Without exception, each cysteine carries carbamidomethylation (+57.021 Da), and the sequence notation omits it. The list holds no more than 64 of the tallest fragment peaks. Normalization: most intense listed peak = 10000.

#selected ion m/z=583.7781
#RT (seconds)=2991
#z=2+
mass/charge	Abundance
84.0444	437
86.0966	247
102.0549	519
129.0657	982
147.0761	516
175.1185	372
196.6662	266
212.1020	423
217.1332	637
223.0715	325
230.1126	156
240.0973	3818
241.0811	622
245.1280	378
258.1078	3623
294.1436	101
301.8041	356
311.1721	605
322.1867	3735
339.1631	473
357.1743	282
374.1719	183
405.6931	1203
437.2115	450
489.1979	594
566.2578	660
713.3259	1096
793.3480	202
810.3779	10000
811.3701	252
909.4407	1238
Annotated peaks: 175.1185: y1, 322.1867: y2, 437.2115: y3, 566.2578: y4, 713.3259: y5, 810.3779: y6, 405.6931: y6 2+, 909.4407: y7, 258.1078: b2, 357.1743: b3, 793.3480: y6-NH3, 240.0973: b2-H2O, 241.0811: b2-NH3, 339.1631: b3-H2O, 102.0549: a1, 230.1126: a2, 217.1332: PF-CO internal, 245.1280: PF internal, 374.1719: PFE internal, 489.1979: PFED internal, 84.0444: E-H2O immonium
Hits: {"EQVPFEDFR": "firm, 99%"}
Molecular formula: C53H75N13O17; Calculated monoisotopic mass: 1165.5404 Da; Mass error: +1.1 ppm; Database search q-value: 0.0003; Organism: Sordaria macrospora; Termini: one end was not made by the enzyme; Residues whose order the peaks leave open: E1-Q2

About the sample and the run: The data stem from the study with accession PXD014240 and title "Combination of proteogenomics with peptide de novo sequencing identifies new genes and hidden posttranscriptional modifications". The origin of the sample is Sordaria macrospora. Conditions of this sample: strain: R19027 (wild type); genotype: wild type; genome: PRJNA391581; material: mycelium; time: 7 days; medium: BMM liquid medium; method: trypsin digestion, pH 8. Peptides were generated by digestion with trypsin.